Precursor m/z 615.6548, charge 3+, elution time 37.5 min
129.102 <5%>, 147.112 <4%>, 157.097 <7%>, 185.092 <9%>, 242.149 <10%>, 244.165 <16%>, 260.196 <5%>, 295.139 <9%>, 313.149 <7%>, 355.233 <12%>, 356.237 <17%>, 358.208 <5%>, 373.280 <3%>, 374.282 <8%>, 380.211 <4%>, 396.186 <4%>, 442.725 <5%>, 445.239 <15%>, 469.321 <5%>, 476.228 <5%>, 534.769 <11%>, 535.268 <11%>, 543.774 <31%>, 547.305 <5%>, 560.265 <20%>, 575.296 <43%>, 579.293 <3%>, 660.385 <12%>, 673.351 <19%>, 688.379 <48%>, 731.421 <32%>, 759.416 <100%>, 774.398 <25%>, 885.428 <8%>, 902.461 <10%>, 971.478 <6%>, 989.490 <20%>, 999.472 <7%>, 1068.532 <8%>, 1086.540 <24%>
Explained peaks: 147.112 y1; 244.165 y2; 358.208 y3; 445.239 y4; 560.265 y5; 673.351 y6; 774.398 y7; 902.461 y8; 989.490 y9; 1086.540 y10; 543.774 y10^2; 579.293 y11^2; 476.228 b4; 575.296 b5; 688.379 b6; 759.416 b7; 380.211 b7^2; 129.102 y1-H2O; 885.428 y8-NH3; 442.725 y8-H2O^2; 971.478 y9-H2O; 1068.532 y10-H2O; 534.769 y10-H2O^2; 547.305 a5; 660.385 a6; 731.421 a7; 157.097 internal PS-CO; 185.092 internal PS; 295.139 internal PSQ-H2O; 313.149 internal PSQ; 535.268 y10-H2O^2 iso1
Top hit: RMSTVLAPSQTLDSNPK, 99%
Calculated monoisotopic mass: 1843.9462 Da; Intensity explained: 88%; Bonds covered: 13 of 16; Protein match: Protein TESPA1 (TESPA1, A2RU30); Protein positions: 371-387; Precursor neutral mass: 1843.943 Da; Order taken from the database: R1-T4

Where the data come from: The sample derives from Homo sapiens. Precursor fragmentation: HCD.